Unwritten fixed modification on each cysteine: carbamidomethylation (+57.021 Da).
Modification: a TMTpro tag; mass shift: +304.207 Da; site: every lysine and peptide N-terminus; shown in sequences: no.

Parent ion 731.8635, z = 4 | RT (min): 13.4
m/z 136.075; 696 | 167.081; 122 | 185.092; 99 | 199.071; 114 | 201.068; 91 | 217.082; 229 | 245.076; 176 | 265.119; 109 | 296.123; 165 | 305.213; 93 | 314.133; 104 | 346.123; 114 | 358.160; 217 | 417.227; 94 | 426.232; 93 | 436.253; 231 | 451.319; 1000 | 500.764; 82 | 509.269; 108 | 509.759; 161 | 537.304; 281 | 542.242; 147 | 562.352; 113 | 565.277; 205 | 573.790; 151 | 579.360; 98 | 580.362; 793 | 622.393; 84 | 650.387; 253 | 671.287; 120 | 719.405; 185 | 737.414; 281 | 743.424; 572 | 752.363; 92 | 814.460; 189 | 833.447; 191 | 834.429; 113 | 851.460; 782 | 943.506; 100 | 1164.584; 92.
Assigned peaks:
136.075	Y immonium
167.081	internal PS-H2O
185.092	internal PS
199.071	internal SE-H2O
217.082	internal SE
245.076	internal DE
296.123	internal PSE-H2O
305.213	intact tag
314.133	internal PSE
346.123	internal SEE
358.160	internal ELD
436.253	b(1)
451.319	y(1)
537.304	b(2)
542.242	internal PSELD
562.352	y(2)-H2O
580.362	y(2)
622.393	a(3)
650.387	b(3)
671.287	internal PSELDE
719.405	b(4)-H2O
737.414	b(4)
743.424	y(3)
814.460	y(4)
833.447	b(5)-H2O
834.429	b(5)-NH3
851.460	b(5)
943.506	y(5)
1164.584	b(8)
Shortlist: {"MTLSNPSELDELMSEEAYEK": "99%"}
Error: -2.7 ppm | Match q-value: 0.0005 | Protein match: Glycine cleavage system H protein, mitochondrial (GCSH, P23434) | Residues: 147-166 | Protein's organism: Homo sapiens | Order not shown by the fragments: P6-E8, L9-E15

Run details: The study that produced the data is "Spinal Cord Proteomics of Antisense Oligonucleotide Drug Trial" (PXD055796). Sample source (organism): Homo sapiens. Sample conditions: run type: fraction series; material: spinal cord tissue; extract: high-pH reversed-phase peptide fraction; fraction: 60. The peptides come from proteins digested with trypsin. Data were collected with HCD fragmentation on Orbitrap Astral.